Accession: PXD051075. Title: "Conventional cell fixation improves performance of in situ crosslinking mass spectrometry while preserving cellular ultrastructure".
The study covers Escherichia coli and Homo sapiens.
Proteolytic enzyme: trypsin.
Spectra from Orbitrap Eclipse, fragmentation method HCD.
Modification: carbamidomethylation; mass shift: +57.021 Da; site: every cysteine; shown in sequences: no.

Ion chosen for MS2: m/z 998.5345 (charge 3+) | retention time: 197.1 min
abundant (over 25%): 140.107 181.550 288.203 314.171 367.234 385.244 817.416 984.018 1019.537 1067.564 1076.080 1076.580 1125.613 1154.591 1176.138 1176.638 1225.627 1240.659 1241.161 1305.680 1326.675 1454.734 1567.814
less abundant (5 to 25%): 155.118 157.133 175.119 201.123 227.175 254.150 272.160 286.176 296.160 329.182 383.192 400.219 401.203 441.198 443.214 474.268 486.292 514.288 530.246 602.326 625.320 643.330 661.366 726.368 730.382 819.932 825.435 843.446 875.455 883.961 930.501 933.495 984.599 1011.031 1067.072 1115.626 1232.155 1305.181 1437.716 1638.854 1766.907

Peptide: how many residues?
The peptide has 27 residues.

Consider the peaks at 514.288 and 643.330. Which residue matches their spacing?
The match is glutamate (E): gap 129.042, residue mass 129.043.

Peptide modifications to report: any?
Yes: propionylation on K3.

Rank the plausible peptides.
LSK(+56.03)EETVLATVQALQTASHLSQQADLR - good

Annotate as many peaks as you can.
y20 2+ isotope	1076.58
y2	288.20
b3-H2O	367.23
y20 2+	1076.08
y19 2+	1019.54
y12	1326.68
y23 2+ isotope	1241.16
y24 2+ isotope	1305.68
y22 2+ isotope	1176.64
y10	1154.59
y13	1454.73
y9	1067.56
y7	817.42
y18 2+	984.02
y11	1225.63
y21 2+	1125.61
y23 2+	1240.66
y22 2+	1176.14
y14	1567.81
int(K(+56.03)E)	314.17
b3	385.24
y15	1638.85
y8	930.50
y24 2+	1305.18
int(SK(+56.03)E)	401.20
b4	514.29
int(SK(+56.03))	272.16
y1	175.12
int(SK(+56.03)-H2O)	254.15
y16	1766.91
y16 2+	883.96
y17 2+	933.50
int(K(+56.03)EE)	443.21
b7-H2O	825.44
b5-H2O	625.32
b5	643.33
int(LAT)	286.18
b6-H2O	726.37
int(SK(+56.03)EE)	530.25
b2	201.12
int(K(+56.03)E-H2O)	296.16
y5	602.33
y15 2+	819.93
a4	486.29
y13-NH3	1437.72
y23-NH3 2+	1232.16
y20-H2O 2+	1067.07
int(SK(+56.03)E-H2O)	383.19
int(TVQ)	329.18
b7	843.45
y16-NH3 2+	875.46
y4	474.27
int(ATVQ)	400.22
y19-NH3 2+	1011.03
y6	730.38